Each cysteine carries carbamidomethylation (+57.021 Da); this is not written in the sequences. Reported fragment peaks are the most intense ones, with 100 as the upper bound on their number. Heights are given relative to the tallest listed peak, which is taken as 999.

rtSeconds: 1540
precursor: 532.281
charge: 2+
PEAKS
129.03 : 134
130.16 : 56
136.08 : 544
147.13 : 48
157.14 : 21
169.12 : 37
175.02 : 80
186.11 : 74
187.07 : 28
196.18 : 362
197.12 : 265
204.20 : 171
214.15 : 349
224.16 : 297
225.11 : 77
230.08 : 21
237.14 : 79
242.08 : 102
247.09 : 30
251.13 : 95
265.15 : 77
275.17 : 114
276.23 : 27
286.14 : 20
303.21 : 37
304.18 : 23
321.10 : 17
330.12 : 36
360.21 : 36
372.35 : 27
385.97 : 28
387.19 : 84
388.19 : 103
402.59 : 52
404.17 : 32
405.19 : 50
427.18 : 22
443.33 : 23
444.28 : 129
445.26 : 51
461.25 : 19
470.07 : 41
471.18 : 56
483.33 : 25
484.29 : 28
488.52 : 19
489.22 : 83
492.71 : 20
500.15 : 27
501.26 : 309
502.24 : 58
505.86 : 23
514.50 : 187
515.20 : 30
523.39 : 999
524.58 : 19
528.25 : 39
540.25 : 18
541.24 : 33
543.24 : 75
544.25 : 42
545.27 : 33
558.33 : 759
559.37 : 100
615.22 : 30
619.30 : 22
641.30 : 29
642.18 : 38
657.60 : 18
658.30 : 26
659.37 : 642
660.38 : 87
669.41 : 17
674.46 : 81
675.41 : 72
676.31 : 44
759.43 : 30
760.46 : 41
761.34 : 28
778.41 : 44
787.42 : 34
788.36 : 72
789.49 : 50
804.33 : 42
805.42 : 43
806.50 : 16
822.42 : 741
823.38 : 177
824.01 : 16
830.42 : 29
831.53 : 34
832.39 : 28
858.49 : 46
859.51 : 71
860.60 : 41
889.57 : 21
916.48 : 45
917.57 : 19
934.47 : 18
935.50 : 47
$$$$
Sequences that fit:
1) QLYTGPTQR [firm, 99%]
Molecular formula: C46H74N14O15
Monoisotopic mass: 1062.5458 Da
Share of listed intensity explained: 61%
Order not shown by the fragments: none
Peak identities: {"523.39": "p-H2O^2+", "558.33": "y5", "822.42": "y7", "659.37": "y6", "136.08": "immonium Y", "214.15": "a2", "501.26": "y4", "224.16": "b2-H2O", "823.38": "y7 isotope", "388.19": "b3-NH3", "242.08": "b2", "559.37": "y5 isotope", "251.13": "y4^2+", "660.38": "b6", "387.19": "b3-H2O or y3-NH3", "489.22": "b4-NH3", "502.24": "y4 isotope", "405.19": "b3", "935.50": "y8", "805.42": "y7-NH3", "303.21": "y2", "541.24": "y5-NH3", "404.17": "y3", "641.30": "y6-H2O", "484.29": "y4-NH3", "483.33": "y4-H2O", "889.57": "b8", "157.14": "y1-H2O", "540.25": "y5-H2O", "806.50": "y7-NH3 isotope"}

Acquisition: The study's record names Rhizobium sp. Leaf68 and Sphingomonas sp. Leaf257. Peptides were produced with trypsin as the protease. Measured on Orbitrap Fusion (HCD). Low-resolution MS/MS; allow 0.5 m/z on fragment masses.